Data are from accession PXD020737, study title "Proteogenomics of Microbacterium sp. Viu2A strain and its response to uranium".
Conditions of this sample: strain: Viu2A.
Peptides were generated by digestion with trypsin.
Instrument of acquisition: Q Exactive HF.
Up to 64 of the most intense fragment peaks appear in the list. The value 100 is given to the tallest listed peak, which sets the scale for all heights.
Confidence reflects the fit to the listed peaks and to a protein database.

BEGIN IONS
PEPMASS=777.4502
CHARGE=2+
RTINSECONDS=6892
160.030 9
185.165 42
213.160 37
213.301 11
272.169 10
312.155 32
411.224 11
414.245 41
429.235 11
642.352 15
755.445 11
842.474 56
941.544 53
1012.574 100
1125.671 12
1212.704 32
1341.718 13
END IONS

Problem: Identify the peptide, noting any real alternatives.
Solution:
1. VLESIAVSLLDAAPR (99%)

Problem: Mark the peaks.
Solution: 1012.574 -> y10+, 842.474 -> y8+, 941.544 -> y9+, 185.165 -> a2+, 414.245 -> y4+, 213.160 -> b2+, 1212.704 -> y12+, 642.352 -> y6+, 1341.718 -> y13+, 1125.671 -> y11+, 411.224 -> b4-H2O+, 429.235 -> b4+, 755.445 -> y7+, 272.169 -> y2+